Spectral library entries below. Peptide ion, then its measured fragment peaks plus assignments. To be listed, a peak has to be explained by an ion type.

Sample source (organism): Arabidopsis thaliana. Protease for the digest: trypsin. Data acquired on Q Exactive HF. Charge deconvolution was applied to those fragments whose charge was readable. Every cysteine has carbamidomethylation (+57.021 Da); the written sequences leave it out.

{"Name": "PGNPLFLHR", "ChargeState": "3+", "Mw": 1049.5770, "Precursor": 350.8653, "data": {"86.097": [1.00, "immonium L/I"], "120.081": [0.63, "immonium F"], "572.329": [0.41, "y(4)"], "366.177": [0.36, "b(4)"], "175.119": [0.29, "y(1)"], "425.261": [0.29, "y(3)"], "269.124": [0.29, "b(3)"], "312.177": [0.20, "y(2)"], "782.465": [0.15, "y(6)"], "349.150": [0.11, "b(4)-NH3"], "110.072": [0.07, "immonium H"], "479.264": [0.07, "b(5)"], "183.149": [0.06, "int(PL-CO)"], "462.234": [0.05, "b(5)-NH3"], "451.266": [0.04, "a(5)"], "158.093": [0.04, "y(1)-NH3"], "155.081": [0.04, "b(2)"], "213.135": [0.03, "y(3)^2"], "286.668": [0.03, "y(4)^2"], "211.144": [0.03, "int(PL)"], "555.303": [0.03, "y(4)-NH3"], "295.150": [0.02, "y(2)-NH3"], "685.415": [0.02, "y(5)"], "241.129": [0.02, "a(3)"], "127.086": [0.01, "a(2)"], "156.592": [0.01, "y(2)^2"]}}
Probability correct: 0.99

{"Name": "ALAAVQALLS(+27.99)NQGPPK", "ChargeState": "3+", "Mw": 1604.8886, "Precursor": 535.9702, "data": {"868.453": [1.00, "y(8)"], "755.368": [0.86, "y(7)"], "157.134": [0.82, "a(2)"], "625.368": [0.59, "b(7)"], "341.218": [0.58, "y(3)"], "185.129": [0.47, "b(2)"], "554.330": [0.44, "b(6)"], "398.237": [0.38, "y(4)"], "981.537": [0.29, "y(9)"], "256.166": [0.26, "b(3)"], "1052.575": [0.26, "y(10)"], "327.202": [0.24, "b(4)"], "426.271": [0.23, "b(5)"], "244.165": [0.17, "y(2)"], "199.181": [0.17, "int(LL-CO)"], "640.339": [0.16, "y(6)"], "228.134": [0.15, "int(VQ)"], "201.124": [0.15, "int(LS(+27.99)-CO)"], "129.102": [0.14, "y(1)-H2O"], "147.113": [0.13, "y(1)"], "737.361": [0.12, "y(7)-H2O"], "1162.621": [0.12, "y(11)-H2O"], "299.171": [0.12, "int(AVQ)"], "526.294": [0.12, "y(5)"], "242.150": [0.11, "int(AAV)"], "370.207": [0.11, "int(AAVQ)"], "229.118": [0.10, "int(LS(+27.99))"], "186.088": [0.08, "int(QG)"], "130.086": [0.08, "y(1)-NH3"], "227.175": [0.08, "int(LL)"], "171.112": [0.07, "y(3)^2"], "155.081": [0.07, "int(GP)"], "323.208": [0.06, "y(3)-H2O"], "143.082": [0.05, "int(AA)"], "355.234": [0.05, "int(LAAV)"], "1180.633": [0.04, "y(11)"], "200.104": [0.04, "int(QA)"], "597.371": [0.04, "a(7)"]}}
Probability correct: 0.90

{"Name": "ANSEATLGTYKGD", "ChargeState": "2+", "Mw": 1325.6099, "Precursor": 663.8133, "data": {"640.296": [1.00, "y(6)"], "186.087": [0.70, "b(2)"], "925.464": [0.59, "y(9)"], "319.161": [0.54, "y(3)"], "1141.538": [0.52, "y(11)"], "854.426": [0.52, "y(8)"], "753.378": [0.40, "y(7)"], "292.165": [0.32, "int(YK)"], "169.061": [0.30, "b(2)-NH3"], "482.225": [0.24, "y(4)"], "273.120": [0.21, "b(3)"], "1123.523": [0.20, "y(11)-H2O"], "217.082": [0.18, "int(SE)"], "1054.505": [0.18, "y(10)"], "384.151": [0.17, "b(4)-H2O"], "385.134": [0.16, "b(4)-NH3"], "136.076": [0.15, "immonium Y"], "255.109": [0.15, "b(3)-H2O"], "288.119": [0.15, "int(SEA)"], "583.276": [0.12, "y(5)"], "402.161": [0.11, "b(4)"], "202.082": [0.11, "int(NS)"], "622.280": [0.11, "y(6)-H2O"], "158.092": [0.09, "a(2)"], "191.066": [0.09, "y(2)"], "455.186": [0.09, "b(5)-H2O"], "322.140": [0.09, "int(GTY)"], "270.109": [0.08, "int(SEA-H2O)"], "456.173": [0.08, "b(5)-NH3"], "304.130": [0.08, "int(GTY-H2O)"], "199.072": [0.08, "int(SE-H2O)"], "189.087": [0.07, "int(SE-CO)"], "556.238": [0.07, "b(6)-H2O"], "256.093": [0.07, "b(3)-NH3"], "907.448": [0.07, "y(9)-H2O"], "450.233": [0.06, "int(GTYK)"], "670.311": [0.06, "b(7)-NH3"], "187.144": [0.03, "int(TL-CO)"], "389.168": [0.03, "int(SEAT)"], "215.139": [0.03, "int(TL)"], "619.289": [0.03, "y(12)-H2O^2"], "1036.495": [0.03, "y(10)-H2O"], "836.418": [0.03, "y(8)-H2O"], "393.211": [0.03, "int(TYK)"], "473.200": [0.03, "b(5)"], "102.056": [0.03, "immonium E"], "669.317": [0.03, "b(7)-H2O"], "184.072": [0.03, "int(NS-H2O)"], "557.224": [0.03, "b(6)-NH3"]}}
Probability correct: 0.99